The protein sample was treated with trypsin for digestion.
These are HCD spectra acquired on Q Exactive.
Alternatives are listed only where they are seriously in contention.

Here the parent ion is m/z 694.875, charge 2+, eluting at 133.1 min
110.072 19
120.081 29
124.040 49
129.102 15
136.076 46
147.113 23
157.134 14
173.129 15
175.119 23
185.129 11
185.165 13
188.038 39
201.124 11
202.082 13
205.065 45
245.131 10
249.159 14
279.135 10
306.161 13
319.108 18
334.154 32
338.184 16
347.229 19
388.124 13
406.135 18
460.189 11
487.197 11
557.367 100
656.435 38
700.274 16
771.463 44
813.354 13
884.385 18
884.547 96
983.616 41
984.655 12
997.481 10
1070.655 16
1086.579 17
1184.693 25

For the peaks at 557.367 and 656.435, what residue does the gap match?
gap=99.068; residue=valine (V); residue mass=99.068

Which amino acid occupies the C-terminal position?
K, lysine.

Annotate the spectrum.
{"557.367": "y5", "884.547": "y8", "205.065": "b2", "771.463": "y7", "983.616": "y9", "656.435": "y6", "1184.693": "y11", "147.113": "y1", "347.229": "y3", "319.108": "b3", "1070.655": "y10", "173.129": "TV-CO internal", "129.102": "y1-H2O", "202.082": "NS internal", "487.197": "b5-H2O", "201.124": "TV internal"}

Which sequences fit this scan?
1) GM(+15.99)NSVLDVPLTVK - 99%